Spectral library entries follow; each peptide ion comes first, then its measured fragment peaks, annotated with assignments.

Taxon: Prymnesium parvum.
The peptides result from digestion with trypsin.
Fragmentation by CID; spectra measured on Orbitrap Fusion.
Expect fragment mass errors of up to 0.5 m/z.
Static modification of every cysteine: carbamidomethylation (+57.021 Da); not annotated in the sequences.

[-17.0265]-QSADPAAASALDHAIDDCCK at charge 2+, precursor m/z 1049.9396
307.13  7 y2
385.07  9 b4
386.10  5
467.19  6 y3
482.24  13 b5
525.04  8 a6
553.21  34 b6
582.19  37 y4
624.24  30 b7
624.60  5
680.41  6
694.87  6
695.22  19 b8
697.31  31 y5
738.47  13 y13^2+
763.97  5
773.98  8 y14^2+
822.49  6
834.39  15
835.32  11
849.33  9
857.93  100 y16^2+
858.42  57
881.43  13 y7
905.65  7
906.71  9
969.46  7
970.57  6
992.01  10
1003.82  11
1018.35  44 y8
1019.46  14 y8 isotope
1031.31  5
1032.57  6
1033.70  11
1041.11  9 prec-H2O^2+
1133.54  23 y9
1134.43  11 y9 isotope
1149.60  6
1178.32  6
1210.65  6
1234.45  6
1241.51  7
1246.37  13 y10
1246.68  8
1247.66  7
1248.38  5
1289.60  8 b14
1317.66  17 y11
1386.62  5 y12-H2O
1402.71  17 b15
1404.51  24 y12
1405.46  15 y12 isotope
1475.55  14 y13
1476.68  8 y13 isotope
1517.43  6
1517.74  10 b16
1518.17  9
1518.75  10
1546.70  11 y14
1614.65  6 b17-H2O
1632.69  25 b17
1633.69  9 b17 isotope
1953.65  8
Confidence: 99%

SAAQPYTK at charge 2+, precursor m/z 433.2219
129.09  5 y1-H2O
131.09  11 a2
145.11  10
147.14  6 y1
157.17  8
158.05  4
159.12  26 b2
173.13  51
175.09  13
185.15  5
200.09  9
201.14  15
209.08  7
230.14  13 b3
247.16  5
254.19  29
255.15  5
272.07  4
304.12  23
318.27  6
338.16  4
346.62  13
347.15  9
354.19  20 y6^2+
358.12  21 b4
369.04  8
377.21  10
378.18  4
387.15  16
388.16  7
389.74  6 y7^2+
397.58  5
398.14  6
399.84  13
400.62  10
414.54  6
415.16  53
416.11  18
423.72  74
424.22  100 prec-H2O^2+
424.73  23
426.90  6
427.33  20
467.31  5
478.31  17
479.31  5
488.24  8
508.35  47 y4
549.76  6
571.31  11
574.28  5
578.26  5
584.39  5
584.79  7
593.27  49
594.21  27
636.35  22 y5
665.27  35
680.35  6
692.37  75
693.31  36
693.85  4
707.36  67 y6
719.35  8 b7
Confidence: 99%